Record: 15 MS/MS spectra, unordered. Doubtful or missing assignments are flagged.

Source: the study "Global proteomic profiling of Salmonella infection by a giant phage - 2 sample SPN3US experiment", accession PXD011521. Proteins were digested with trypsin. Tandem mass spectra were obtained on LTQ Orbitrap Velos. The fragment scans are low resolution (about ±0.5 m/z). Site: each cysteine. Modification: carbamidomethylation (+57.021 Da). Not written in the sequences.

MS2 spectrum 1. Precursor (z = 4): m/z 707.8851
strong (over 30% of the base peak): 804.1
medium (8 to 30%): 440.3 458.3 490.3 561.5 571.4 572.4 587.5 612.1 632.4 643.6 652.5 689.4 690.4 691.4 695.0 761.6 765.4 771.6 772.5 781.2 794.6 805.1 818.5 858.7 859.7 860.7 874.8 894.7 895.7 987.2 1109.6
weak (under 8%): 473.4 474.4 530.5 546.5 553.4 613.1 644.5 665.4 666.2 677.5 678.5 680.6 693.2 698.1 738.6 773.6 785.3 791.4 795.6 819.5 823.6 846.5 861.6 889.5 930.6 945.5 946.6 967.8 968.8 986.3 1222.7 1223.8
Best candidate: SGVTILPLLSQIPGVSFTEQEAAELTK
Match confidence: 90%
Next best: none
Specificity: one end was not made by the enzyme
Annotation:
m/z 490.3: y4
m/z 561.5: y5
m/z 632.4: y6
m/z 761.6: y7
m/z 889.5: y8
m/z 677.5: y12²⁺
m/z 804.1: y15²⁺
m/z 860.7: y16²⁺
m/z 458.3: b5
m/z 571.4: b6
m/z 894.7: b9
m/z 1109.6: b11
m/z 1222.7: b12
m/z 738.6: b15²⁺
m/z 473.4: y4-NH3
m/z 440.3: b5-H2O
m/z 553.4: b6-H2O
m/z 895.7: b9 13C
m/z 1223.8: b12 13C

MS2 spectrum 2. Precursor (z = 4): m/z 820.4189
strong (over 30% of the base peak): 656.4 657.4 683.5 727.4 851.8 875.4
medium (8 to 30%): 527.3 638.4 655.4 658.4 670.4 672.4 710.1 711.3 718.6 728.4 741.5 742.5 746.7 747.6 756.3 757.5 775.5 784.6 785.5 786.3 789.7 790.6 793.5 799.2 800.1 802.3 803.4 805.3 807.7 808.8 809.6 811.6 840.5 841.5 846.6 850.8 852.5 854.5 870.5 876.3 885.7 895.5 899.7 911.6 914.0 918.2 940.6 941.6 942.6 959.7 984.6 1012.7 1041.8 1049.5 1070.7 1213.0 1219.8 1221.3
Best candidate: VVNTLGAPIDGKGPIDN(deam)DGFSAVEAIAPGVIDR
Match confidence: 65%
Next best: none
Annotation:
m/z 656.4: y6
m/z 727.4: y7
m/z 840.5: y8
m/z 911.6: y9
m/z 527.3: b5
m/z 655.4: b7
m/z 1070.7: b22²⁺
m/z 638.4: b7-NH3 or y6-H2O
m/z 875.4: y26³⁺ or b27³⁺
m/z 657.4: y6 13C
m/z 728.4: y7 13C

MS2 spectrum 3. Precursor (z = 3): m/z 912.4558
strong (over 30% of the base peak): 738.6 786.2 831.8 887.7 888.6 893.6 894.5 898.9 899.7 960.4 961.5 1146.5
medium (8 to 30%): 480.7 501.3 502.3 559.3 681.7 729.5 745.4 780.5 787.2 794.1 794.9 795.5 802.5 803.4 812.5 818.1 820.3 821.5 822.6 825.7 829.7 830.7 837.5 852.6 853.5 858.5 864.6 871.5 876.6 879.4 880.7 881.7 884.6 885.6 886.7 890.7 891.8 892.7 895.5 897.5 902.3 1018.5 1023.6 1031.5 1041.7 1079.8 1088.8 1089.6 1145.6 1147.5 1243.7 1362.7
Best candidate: VFGAALPEMFDAILLDAPCSGEGVVR at M+1
Match confidence: 60%
Next best: none
Annotation:
m/z 960.4: y9
m/z 1031.5: y10
m/z 1146.5: y11
m/z 1362.7: b13
m/z 738.6: b14²⁺
m/z 794.9: b15²⁺
m/z 852.6: b16²⁺
m/z 887.7: b17²⁺
m/z 729.5: b14-H2O²⁺
m/z 786.2: b15-H2O²⁺
m/z 559.3: y5 or b6
m/z 1079.8: b21-H2O²⁺ or y20-H2O²⁺
m/z 1088.8: b21²⁺ or y20²⁺
m/z 961.5: y9 13C
m/z 1147.5: y11 13C

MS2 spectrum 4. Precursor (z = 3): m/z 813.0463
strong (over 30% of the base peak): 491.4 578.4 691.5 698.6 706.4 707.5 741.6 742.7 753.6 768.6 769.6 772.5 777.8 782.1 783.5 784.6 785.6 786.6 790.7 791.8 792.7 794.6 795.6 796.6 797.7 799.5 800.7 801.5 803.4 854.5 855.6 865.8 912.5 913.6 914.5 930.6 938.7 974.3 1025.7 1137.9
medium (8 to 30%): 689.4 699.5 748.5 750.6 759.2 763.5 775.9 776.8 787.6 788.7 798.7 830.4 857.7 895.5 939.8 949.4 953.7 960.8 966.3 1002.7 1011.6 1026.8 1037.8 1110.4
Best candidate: AEAGDVANAILDGTDAVM(diox)LSGESAK
Match confidence: 40%
Next best: none
Annotation:
m/z 491.4: y5
m/z 578.4: y6
m/z 691.5: y7
m/z 854.5: y8
m/z 763.5: y15²⁺
m/z 799.5: b9
m/z 1025.7: b11
m/z 792.7: b17²⁺
m/z 930.6: b19²⁺
m/z 974.3: b20²⁺
m/z 1002.7: b21²⁺
m/z 895.5: b10-NH3
m/z 912.5: b10 or y18²⁺
m/z 1026.8: b11 13C

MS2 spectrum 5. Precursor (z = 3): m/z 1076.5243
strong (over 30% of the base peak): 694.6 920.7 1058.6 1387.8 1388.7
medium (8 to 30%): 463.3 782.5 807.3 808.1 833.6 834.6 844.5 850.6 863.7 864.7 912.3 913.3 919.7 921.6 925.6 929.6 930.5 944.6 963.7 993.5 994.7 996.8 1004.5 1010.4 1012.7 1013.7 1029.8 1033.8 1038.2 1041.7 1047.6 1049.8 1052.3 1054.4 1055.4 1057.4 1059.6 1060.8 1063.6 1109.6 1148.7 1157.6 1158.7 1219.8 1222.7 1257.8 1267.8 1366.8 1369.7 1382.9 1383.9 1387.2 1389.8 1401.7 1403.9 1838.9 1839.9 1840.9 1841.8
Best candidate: VVFLP(ox)DYCVSAAEM(ox)LIPAADISEQISTAGK
Match confidence: 35%
Next best: none
Annotation:
m/z 463.3: y5
m/z 833.6: y8
m/z 1033.8: y10
m/z 1148.7: y11
m/z 1219.8: y12
m/z 1387.8: y14
m/z 694.6: y14²⁺
m/z 850.6: b7
m/z 1010.4: b8
m/z 1267.8: b11
m/z 864.7: b15²⁺
m/z 1840.9: b16
m/z 912.3: b16-H2O²⁺
m/z 920.7: y9 or b16²⁺
m/z 1109.6: b9 or y22²⁺
m/z 1388.7: y14 13C
m/z 1841.8: b16 13C

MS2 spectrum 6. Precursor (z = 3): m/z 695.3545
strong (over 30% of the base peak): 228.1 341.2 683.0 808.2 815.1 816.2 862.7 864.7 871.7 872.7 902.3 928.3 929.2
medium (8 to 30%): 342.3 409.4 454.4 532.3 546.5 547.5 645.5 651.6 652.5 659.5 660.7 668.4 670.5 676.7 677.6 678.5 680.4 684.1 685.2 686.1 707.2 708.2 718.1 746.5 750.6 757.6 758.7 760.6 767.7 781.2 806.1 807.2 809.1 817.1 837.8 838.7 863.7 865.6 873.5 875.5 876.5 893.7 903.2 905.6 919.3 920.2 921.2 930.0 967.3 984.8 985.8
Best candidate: INIIDTP(ox)GHVDFTIEVER
Match confidence: 65%
Next best: INIIDTPGH(ox)VDFTIEVER [5%]
The site of the modification is ambiguous.
Annotation (first sequence):
m/z 532.3: y4
m/z 645.5: y5
m/z 746.5: y6
m/z 651.6: y11²⁺
m/z 708.2: y12²⁺
m/z 758.7: y13²⁺
m/z 816.2: y14²⁺
m/z 872.7: y15²⁺
m/z 929.2: y16²⁺
m/z 228.1: b2
m/z 341.2: b3
m/z 454.4: b4

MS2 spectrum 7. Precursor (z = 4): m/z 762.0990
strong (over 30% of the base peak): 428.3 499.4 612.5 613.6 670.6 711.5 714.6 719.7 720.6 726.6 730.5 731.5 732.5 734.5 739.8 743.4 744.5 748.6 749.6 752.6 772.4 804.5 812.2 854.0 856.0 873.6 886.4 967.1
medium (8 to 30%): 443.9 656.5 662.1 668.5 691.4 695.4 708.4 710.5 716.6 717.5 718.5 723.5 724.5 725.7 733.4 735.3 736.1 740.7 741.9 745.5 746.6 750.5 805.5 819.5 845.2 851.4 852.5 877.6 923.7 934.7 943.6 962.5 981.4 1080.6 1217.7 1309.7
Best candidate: GAN(deam)FDKYEGQDIVSNASCTTNCLAPLAK
Match confidence: 45%
Next best: GANFDKYEGQ(deam)DIVSNASCTTNCLAPLAK [30%]
The site of the modification is ambiguous.
Annotation (first sequence):
m/z 428.3: y4
m/z 499.4: y5
m/z 612.5: y6
m/z 772.4: y7
m/z 886.4: y8
m/z 443.9: y8²⁺
m/z 668.5: y12²⁺
m/z 804.5: y15²⁺
m/z 854.0: y16²⁺
m/z 670.6: b12²⁺
m/z 856.0: b16²⁺
m/z 1080.6: b20²⁺
m/z 1217.7: b22²⁺
m/z 1309.7: b24²⁺

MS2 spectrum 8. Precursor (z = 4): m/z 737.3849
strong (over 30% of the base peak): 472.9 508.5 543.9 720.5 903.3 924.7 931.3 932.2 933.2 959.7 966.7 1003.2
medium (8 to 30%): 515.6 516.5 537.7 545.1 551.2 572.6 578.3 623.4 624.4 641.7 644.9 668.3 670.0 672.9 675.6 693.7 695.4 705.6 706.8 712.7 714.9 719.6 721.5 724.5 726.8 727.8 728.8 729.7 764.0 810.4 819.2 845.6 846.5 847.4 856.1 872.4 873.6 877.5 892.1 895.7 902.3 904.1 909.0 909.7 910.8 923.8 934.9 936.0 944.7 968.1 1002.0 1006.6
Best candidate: FGVSAAAAVAVAAGPAE(me)AAEEKTEFDVILK
Match confidence: 10%
Next best: FGVSAAAAVAVAAGPAEAAEEKTE(me)FDVILK [10%]; FGVSAAAAVAVAAGPAEAAEE(me)KTEFDVILK [5%]; FGVSAAAAVAVAAGPAEAAE(me)EKTEFDVILK [5%]
The site of the modification is ambiguous.
Annotation (first sequence):
m/z 931.3: y17²⁺
m/z 966.7: y18²⁺
m/z 1002.0: y19²⁺

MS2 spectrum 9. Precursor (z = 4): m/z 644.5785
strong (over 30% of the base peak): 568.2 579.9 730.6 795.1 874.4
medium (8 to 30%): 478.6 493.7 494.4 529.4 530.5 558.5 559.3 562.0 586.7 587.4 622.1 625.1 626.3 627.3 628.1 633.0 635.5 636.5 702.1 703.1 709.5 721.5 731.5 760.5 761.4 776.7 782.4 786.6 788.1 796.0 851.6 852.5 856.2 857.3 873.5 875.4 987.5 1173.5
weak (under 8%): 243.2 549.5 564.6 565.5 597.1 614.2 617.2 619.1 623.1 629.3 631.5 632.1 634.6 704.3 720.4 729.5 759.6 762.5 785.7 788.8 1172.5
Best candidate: VIN(deam)DNFGIIEGLMTTVHATTATQK
Match confidence: 50%
Next best: VINDN(deam)FGIIEGLMTTVHATTATQK [45%]
The site of the modification is ambiguous.
Annotation (first sequence):
m/z 720.4: y7
m/z 579.9: y11²⁺
m/z 702.1: y13²⁺
m/z 730.6: y14²⁺
m/z 795.1: y15²⁺
m/z 851.6: y16²⁺
m/z 568.2: y16³⁺
m/z 874.4: b8
m/z 987.5: b9
m/z 1173.5: b11
m/z 709.5: b13²⁺
m/z 631.5: y6-H2O
m/z 636.5: y12-H2O²⁺
m/z 721.5: y14-H2O²⁺
m/z 529.4: y10²⁺ or a5
m/z 875.4: b8 13C

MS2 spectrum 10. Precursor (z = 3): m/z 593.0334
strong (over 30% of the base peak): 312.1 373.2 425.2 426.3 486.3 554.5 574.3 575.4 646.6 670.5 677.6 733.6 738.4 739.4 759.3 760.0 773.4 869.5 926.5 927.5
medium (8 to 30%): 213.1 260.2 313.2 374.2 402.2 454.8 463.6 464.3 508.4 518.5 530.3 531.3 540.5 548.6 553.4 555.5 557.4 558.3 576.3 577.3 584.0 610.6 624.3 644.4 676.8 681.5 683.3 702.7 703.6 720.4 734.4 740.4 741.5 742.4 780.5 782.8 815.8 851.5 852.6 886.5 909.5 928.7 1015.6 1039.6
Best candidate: (ac)-VAVLGAAGGIGQALALLLK
Match confidence: 80%
Next best: none
Annotation:
m/z 260.2: y2
m/z 373.2: y3
m/z 486.3: y4
m/z 557.4: y5
m/z 670.5: y6
m/z 741.5: y7
m/z 869.5: y8
m/z 926.5: y9
m/z 1039.6: y10
m/z 676.8: y15²⁺
m/z 733.6: y16²⁺
m/z 213.1: b2
m/z 312.1: b3
m/z 425.2: b4
m/z 553.4: b6
m/z 624.3: b7
m/z 681.5: b8
m/z 738.4: b9
m/z 851.5: b10
m/z 426.3: b10²⁺
m/z 454.8: b11²⁺
m/z 554.5: b13²⁺
m/z 646.6: b15²⁺
m/z 759.3: b17²⁺
m/z 720.4: b9-H2O
m/z 739.4: b9 13C
m/z 742.4: y7 13C
m/z 852.6: b10 13C
m/z 927.5: y9 13C

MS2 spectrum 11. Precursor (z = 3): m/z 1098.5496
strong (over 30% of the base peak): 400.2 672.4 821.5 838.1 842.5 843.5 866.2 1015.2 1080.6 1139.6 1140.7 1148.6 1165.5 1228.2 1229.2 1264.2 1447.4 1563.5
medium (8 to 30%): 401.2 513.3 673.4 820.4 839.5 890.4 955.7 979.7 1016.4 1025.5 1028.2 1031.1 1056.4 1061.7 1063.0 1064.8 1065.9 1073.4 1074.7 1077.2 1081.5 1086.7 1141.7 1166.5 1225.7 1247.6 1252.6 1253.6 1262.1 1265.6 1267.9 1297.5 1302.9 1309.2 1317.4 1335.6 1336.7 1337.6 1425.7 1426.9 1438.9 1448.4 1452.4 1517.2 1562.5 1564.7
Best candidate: GVSFFNSVGGNVVAQVTGM(ox)GDNPSLSELIGPVK at M+1
Match confidence: 50%
Next best: (fo)-GVSFFSSVGGNVVAQVTGM(ox)GDNPSLSELIGPVK [20%]; GVS(fo)FFSSVGGNVVAQVTGM(ox)GDNPSLSELIGPVK [10%]; GVSFFSS(fo)VGGNVVAQVTGM(ox)GDNPSLSELIGPVK [5%]
Annotation (first sequence):
m/z 400.2: y4
m/z 513.3: y5
m/z 842.5: y8
m/z 955.7: y9
m/z 1139.6: y11
m/z 1253.6: y12
m/z 1425.7: y14
m/z 866.2: y17²⁺
m/z 979.7: y19²⁺
m/z 1015.2: y20²⁺
m/z 1064.8: y21²⁺
m/z 1228.2: y25²⁺
m/z 838.1: b8
m/z 1165.5: b12
m/z 1335.6: b14
m/z 1447.4: b29²⁺
m/z 1025.5: y10-NH3
m/z 820.4: b8-H2O
m/z 1247.6: b13-NH3
m/z 1166.5: b12 13C
m/z 1336.7: b14 13C
m/z 1426.9: y14 13C

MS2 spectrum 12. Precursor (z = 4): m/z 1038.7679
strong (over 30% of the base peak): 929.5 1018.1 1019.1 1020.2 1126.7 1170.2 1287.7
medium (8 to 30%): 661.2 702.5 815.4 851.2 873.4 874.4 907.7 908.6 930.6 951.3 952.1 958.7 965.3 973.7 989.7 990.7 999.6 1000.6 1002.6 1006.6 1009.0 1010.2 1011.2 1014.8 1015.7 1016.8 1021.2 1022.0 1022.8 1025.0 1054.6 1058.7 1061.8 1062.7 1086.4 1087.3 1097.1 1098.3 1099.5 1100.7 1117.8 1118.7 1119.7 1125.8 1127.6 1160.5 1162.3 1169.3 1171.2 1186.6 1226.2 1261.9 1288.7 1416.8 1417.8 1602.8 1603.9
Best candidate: LAVVSTANQDSPLM(ox)GEAISGASGFPILGLDVW(ox)EHAYYLK
Match confidence: 15%
Next best: LAVVSTANQDSPLM(ox)GEAISGASGFPILGLDVWEH(ox)AYYLK [10%]; LAVVSTANQDSPLM(ox)GEAISGASGFP(ox)ILGLDVWEHAYYLK [5%]
The site of the modification is ambiguous.
Annotation (first sequence):
m/z 1019.1: y17²⁺
m/z 1062.7: y18²⁺
m/z 1098.3: y19²⁺
m/z 1126.7: y20²⁺
m/z 1170.2: y21²⁺
m/z 999.6: b10
m/z 951.3: b19²⁺
m/z 1058.7: b22²⁺
m/z 1087.3: b23²⁺
m/z 1160.5: b24²⁺

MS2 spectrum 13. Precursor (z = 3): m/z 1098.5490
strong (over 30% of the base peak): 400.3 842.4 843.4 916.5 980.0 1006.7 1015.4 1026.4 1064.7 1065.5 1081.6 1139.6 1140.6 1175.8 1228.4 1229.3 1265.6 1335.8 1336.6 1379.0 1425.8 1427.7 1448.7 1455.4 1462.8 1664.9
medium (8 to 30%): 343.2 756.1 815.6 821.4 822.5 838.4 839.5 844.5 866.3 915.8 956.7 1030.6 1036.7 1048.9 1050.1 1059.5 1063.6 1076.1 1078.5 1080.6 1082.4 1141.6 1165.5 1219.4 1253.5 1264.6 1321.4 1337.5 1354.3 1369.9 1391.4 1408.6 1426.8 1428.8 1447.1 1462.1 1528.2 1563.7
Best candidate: GVSFFNSVGGNVVAQ(deam)VTGM(ox)GDNPSLSELIGPVK
Match confidence: 55%
Next best: GVSFFNSVGGNVVAQVTGM(ox)GDN(deam)PSLSELIGPVK [10%]; GVSFFNSVGGNVVAQVTGM(ox)GDNPSLSELIGPVK at M+1 [10%]
Annotation (first sequence):
m/z 343.2: y3
m/z 400.3: y4
m/z 842.4: y8
m/z 1139.6: y11
m/z 1425.8: y14
m/z 815.6: y16²⁺
m/z 866.3: y17²⁺
m/z 915.8: y18²⁺
m/z 980.0: y19²⁺
m/z 1015.4: y20²⁺
m/z 1228.4: y25²⁺
m/z 1379.0: y28²⁺
m/z 838.4: b8
m/z 1165.5: b12
m/z 1264.6: b13
m/z 1335.8: b14
m/z 1563.7: b16
m/z 1664.9: b17
m/z 1078.5: b22²⁺
m/z 1391.4: b28²⁺
m/z 1369.9: y28-H2O²⁺
m/z 821.4: b8-NH3
m/z 1140.6: y11 13C
m/z 1336.6: b14 13C
m/z 1426.8: y14 13C

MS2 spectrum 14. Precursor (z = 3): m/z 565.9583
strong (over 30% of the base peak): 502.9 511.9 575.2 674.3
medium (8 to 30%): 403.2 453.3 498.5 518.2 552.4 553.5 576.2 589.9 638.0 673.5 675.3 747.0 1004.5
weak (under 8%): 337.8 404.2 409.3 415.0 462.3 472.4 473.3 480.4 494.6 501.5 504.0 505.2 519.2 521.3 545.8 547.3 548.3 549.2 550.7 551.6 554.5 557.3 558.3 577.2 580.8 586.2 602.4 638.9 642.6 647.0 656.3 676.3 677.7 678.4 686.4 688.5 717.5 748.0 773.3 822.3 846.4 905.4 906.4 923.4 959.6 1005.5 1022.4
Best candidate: (ac)-IFSFTALTVVGDGNGR
Match confidence: 80%
Next best: none
Annotation:
m/z 403.2: y4
m/z 518.2: y5
m/z 575.2: y6
m/z 674.3: y7
m/z 773.3: y8
m/z 822.3: b7
m/z 923.4: b8
m/z 511.9: b9²⁺
m/z 589.9: b11²⁺
m/z 656.3: y7-H2O
m/z 905.4: b8-H2O
m/z 453.3: b8-H2O²⁺
m/z 1004.5: b9-H2O
m/z 502.9: b9-H2O²⁺
m/z 552.4: b10-H2O²⁺
m/z 576.2: y6 13C
m/z 675.3: y7 13C
m/z 906.4: b8-H2O 13C
m/z 1005.5: b9-H2O 13C

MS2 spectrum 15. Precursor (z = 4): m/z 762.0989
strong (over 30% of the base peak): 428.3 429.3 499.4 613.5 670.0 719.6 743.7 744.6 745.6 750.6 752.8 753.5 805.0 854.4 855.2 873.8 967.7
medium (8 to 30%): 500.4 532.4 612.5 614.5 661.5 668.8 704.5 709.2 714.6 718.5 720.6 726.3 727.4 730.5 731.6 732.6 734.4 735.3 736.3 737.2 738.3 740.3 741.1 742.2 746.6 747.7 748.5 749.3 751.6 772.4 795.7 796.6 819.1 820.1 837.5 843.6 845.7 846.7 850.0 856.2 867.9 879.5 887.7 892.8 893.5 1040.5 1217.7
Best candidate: GANFDKYEGQDIVSNASCTTN(deam)CLAPLAK
Match confidence: 80%
Next best: GANFDKYEGQDIVSN(deam)ASCTTNCLAPLAK [5%]
The site of the modification is ambiguous.
Annotation (first sequence):
m/z 428.3: y4
m/z 499.4: y5
m/z 612.5: y6
m/z 772.4: y7
m/z 887.7: y8
m/z 704.5: y13²⁺
m/z 805.0: y15²⁺
m/z 854.4: y16²⁺
m/z 613.5: b11²⁺
m/z 670.0: b12²⁺
m/z 719.6: b13²⁺
m/z 820.1: b15²⁺
m/z 1217.7: b22²⁺
m/z 429.3: y4 13C
m/z 500.4: y5 13C